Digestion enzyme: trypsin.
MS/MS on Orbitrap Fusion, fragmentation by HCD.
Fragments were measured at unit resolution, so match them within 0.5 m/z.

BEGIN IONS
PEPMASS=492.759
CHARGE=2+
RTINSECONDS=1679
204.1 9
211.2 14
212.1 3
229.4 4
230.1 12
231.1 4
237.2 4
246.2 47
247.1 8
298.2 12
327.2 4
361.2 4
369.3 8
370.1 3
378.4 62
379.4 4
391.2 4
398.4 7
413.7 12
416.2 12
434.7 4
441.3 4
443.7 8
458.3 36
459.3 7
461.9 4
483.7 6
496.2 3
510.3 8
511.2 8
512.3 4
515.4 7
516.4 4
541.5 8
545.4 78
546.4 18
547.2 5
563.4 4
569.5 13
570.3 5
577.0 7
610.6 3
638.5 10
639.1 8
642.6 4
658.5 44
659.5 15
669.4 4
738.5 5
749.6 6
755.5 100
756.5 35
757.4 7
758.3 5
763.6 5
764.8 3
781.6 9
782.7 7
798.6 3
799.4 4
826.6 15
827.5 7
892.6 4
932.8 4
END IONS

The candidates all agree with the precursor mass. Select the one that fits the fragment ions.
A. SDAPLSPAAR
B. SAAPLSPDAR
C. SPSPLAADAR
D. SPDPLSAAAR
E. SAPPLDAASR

B fits best.

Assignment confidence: 99%
Interpreted peaks:
230.1	b3
246.2	y2
327.2	b4
361.2	y3
369.3	y7-H2O²⁺
378.4	y7²⁺
441.3	y4-NH3
458.3	y4
459.3	y4 isotope
545.4	y5
546.4	y5 isotope
658.5	y6
659.5	y6 isotope
738.5	y7-NH3
755.5	y7
756.5	y7 isotope
826.6	y8
827.5	y8 isotope